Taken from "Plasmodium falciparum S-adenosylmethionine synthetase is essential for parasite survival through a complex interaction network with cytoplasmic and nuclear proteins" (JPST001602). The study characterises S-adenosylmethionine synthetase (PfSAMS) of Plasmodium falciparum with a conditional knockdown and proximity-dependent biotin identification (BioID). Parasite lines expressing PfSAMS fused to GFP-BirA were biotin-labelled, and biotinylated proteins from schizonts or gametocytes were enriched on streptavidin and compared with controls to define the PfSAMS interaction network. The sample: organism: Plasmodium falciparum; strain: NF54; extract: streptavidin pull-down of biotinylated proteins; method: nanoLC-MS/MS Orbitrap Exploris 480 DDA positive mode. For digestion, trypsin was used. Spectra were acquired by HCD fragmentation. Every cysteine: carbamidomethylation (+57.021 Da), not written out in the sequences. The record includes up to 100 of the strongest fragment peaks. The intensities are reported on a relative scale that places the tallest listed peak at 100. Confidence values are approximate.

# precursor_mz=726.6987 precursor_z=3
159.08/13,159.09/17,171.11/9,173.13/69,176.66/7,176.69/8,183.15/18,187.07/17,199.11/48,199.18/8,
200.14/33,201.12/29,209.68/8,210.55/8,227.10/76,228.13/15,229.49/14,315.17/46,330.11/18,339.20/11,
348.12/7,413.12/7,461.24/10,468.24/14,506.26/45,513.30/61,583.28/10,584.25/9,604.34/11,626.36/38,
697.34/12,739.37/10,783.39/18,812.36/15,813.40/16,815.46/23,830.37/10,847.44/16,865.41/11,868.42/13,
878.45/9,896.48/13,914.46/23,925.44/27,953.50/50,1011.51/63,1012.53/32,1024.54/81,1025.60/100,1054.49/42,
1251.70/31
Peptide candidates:
* GEPYHLDIELPTYNEFIK (99%)
PTMs: none | Molecular formula: C102H148N22O31 | Precursor error: +2.8 ppm | Explained intensity: 20% | Backbone bonds with an ion: 8 of 17 | Neutral mass: 2177.074 Da | Order taken from the database: G1-E2, P3-H5, T12-K18
Annotated peaks: {"a2": 159.08, "b2": 187.07, "y8(2+)": 506.26, "b5": 584.25, "b6": 697.34, "b7": 812.36, "y7": 914.46, "b8": 925.44, "y8": 1011.51, "b9": 1054.49}